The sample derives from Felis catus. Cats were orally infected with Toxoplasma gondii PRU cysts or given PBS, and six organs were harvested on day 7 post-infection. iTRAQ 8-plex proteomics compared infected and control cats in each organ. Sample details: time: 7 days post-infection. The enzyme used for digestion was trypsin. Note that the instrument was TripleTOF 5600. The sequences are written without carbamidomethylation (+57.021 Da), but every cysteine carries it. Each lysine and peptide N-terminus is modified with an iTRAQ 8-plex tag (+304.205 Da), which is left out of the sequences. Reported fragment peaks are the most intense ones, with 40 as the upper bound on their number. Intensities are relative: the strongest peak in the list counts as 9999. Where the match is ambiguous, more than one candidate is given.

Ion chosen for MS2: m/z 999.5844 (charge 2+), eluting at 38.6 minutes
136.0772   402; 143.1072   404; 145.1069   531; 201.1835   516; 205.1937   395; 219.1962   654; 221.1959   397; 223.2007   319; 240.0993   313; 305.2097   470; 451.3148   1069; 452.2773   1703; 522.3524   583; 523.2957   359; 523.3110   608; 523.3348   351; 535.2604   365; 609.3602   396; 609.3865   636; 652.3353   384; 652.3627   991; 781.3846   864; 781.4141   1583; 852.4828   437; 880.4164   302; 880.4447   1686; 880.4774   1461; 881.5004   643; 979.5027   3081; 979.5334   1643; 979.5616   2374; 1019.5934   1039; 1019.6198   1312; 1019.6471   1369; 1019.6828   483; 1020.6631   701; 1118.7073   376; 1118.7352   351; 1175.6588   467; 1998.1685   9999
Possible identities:
* FAEEVVPVTISAK	0.99
Modifications: only the fixed ones; Monoisotopic mass: 1997.1659 Da; Precursor error: -5.8 ppm; Backbone bonds with an ion: 10 of 12; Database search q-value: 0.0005; Protein match: Acetyl-CoA acetyltransferase, mitochondrial (ACAT1, A0ABI7XE45); Protein positions: 231-243; Protein's organism: Felis catus; Stretches of unproven order: P7-V8, T9-I10
Marked peaks:
tag ion: 305.21
y1: 451.31
b1: 452.28
y2: 522.35
b2: 523.31
y3: 609.39
b3: 652.36
b4: 781.41
b5: 880.48
b6: 979.53
y7: 1019.65
y8: 1118.71
b8: 1175.66
precursor: 1998.17